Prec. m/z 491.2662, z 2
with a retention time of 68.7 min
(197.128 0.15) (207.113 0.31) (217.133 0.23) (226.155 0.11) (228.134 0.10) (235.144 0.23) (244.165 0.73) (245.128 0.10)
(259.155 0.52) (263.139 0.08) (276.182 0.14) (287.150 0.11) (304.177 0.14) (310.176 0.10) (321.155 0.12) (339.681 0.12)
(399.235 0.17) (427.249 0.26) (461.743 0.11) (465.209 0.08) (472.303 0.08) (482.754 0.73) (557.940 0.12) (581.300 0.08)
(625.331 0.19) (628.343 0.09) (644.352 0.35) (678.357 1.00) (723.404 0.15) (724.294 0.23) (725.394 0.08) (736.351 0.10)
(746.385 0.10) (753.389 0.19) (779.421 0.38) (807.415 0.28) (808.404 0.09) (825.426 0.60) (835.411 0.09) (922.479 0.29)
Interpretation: RFPVSGYR
Certainty: almost certain
Chemical formula: C45H68N14O11
Calculated mass: 980.5192 Da
Mass error: -1.4 ppm
Explained intensity: 52%
Bond coverage: 5 of 7
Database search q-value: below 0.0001
Protein: DNA gyrase subunit A (gyrA, Q8KG27)
Residues: 515-522
Species: Chlorobaculum tepidum
Peaks accounted for: [(197.128, "internal-PV"), (217.133, "internal-FP-CO"), (245.128, "internal-FP"), (276.182, "a2"), (287.150, "b2-NH3"), (304.177, "b2"), (321.155, "y2-NH3"), (339.681, "y6++"), (465.209, "y4-NH3"), (482.754, "precursor-NH3++"), (581.300, "y5"), (644.352, "b6"), (678.357, "y6"), (779.421, "a7"), (807.415, "b7"), (808.404, "y7-NH3"), (825.426, "y7")]

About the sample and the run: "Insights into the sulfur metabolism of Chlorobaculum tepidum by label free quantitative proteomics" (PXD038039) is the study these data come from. Taxonomy: Chlorobaculum tepidum TLS. Recorded for this sample: material: whole cell lysate; time: 40 hours post incubation. The peptides come from proteins digested with trypsin. Fragmentation type: HCD.